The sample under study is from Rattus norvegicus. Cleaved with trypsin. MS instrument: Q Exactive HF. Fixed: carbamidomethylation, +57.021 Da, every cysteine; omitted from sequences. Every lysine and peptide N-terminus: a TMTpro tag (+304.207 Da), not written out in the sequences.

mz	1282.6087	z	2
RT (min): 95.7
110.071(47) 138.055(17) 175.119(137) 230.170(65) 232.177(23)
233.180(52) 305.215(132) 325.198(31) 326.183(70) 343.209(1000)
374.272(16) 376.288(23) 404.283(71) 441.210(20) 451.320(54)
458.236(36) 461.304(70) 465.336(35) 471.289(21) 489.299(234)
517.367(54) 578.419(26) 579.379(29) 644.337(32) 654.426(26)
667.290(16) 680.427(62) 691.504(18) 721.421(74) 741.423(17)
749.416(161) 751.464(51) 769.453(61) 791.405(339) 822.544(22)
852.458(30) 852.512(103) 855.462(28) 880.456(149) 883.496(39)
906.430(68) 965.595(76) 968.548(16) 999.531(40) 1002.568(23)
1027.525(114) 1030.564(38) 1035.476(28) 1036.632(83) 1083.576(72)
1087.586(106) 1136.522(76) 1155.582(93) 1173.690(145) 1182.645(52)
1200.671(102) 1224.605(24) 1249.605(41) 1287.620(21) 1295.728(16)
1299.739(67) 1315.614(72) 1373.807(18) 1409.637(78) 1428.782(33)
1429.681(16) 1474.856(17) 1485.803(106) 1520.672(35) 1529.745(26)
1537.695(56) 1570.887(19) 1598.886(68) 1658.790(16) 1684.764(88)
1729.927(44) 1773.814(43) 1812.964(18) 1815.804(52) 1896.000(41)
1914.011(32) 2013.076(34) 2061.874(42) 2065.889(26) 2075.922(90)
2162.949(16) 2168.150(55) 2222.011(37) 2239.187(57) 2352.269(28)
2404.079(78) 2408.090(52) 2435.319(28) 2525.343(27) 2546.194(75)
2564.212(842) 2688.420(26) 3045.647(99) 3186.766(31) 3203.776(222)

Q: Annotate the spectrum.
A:
m/z 175.12: y1 +R
m/z 343.21: y3 +PA
m/z 458.24: y4 +D
m/z 644.34: y6 +SV
m/z 791.41: y7 +F
m/z 906.43: y8 +D
m/z 1035.48: y9 +E
m/z 1136.52: y10 +T
m/z 1249.61: y11 +I
m/z 1409.64: y12 +C
m/z 1537.70: y13 +Q
m/z 1684.76: y14 +F
m/z 1815.80: y15 +M
m/z 2075.92: y17 +PY
m/z 2162.95: y18 +S
m/z 489.30: b2 +PS
m/z 749.42: b4 +PY
m/z 880.46: b5 +M
m/z 1027.53: b6 +F
m/z 1155.58: b7 +Q
m/z 1315.61: b8 +C
m/z 1529.75: b10 +IT
m/z 1658.79: b11 +E
m/z 1773.81: b12 +D
m/z 2222.01: b16
m/z 325.20: y3-H2O
m/z 326.18: y3-NH3
m/z 441.21: y4-NH3
m/z 1520.67: y13-NH3
m/z 471.29: b2-H2O
m/z 374.27: a1
m/z 461.30: a2
m/z 721.42: a4
m/z 852.46: a5
m/z 999.53: a6
m/z 1287.62: a8
m/z 2564.21: p
m/z 667.29: internal-PYMFQ
m/z 305.22: tag ion

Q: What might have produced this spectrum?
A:
1) PSPYMFQCITEDFSVDPAR (prob. 0.99)

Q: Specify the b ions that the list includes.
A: b2, b4, b5, b6, b7, b8, b10, b11, b12 and b16.

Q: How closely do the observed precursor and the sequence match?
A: The m/z calculates to 1282.6097, so the error is -0.8 ppm.